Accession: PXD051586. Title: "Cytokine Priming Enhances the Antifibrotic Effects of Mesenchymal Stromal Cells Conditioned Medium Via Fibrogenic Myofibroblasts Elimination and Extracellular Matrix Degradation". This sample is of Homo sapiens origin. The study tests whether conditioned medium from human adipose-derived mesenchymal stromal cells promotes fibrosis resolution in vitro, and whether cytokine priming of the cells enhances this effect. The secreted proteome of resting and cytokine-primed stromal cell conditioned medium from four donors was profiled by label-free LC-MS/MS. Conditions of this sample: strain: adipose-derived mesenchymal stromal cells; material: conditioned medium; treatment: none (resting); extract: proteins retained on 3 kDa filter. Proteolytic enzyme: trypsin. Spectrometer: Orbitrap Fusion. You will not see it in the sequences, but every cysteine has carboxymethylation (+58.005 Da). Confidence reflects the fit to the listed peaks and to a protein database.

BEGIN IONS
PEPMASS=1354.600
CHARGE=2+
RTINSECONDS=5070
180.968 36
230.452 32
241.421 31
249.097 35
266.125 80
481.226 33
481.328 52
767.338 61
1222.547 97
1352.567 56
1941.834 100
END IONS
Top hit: HQPQEFPTYVEPTNDEICEAFR, probability 0.60; alternatively other, probability 0.40
Observed mass: 2707.185 Da
Marked peaks: 1941.834 = y16 | 266.125 = b2 | 767.338 = b6 | 1352.567 = y11 | 249.097 = b2-NH3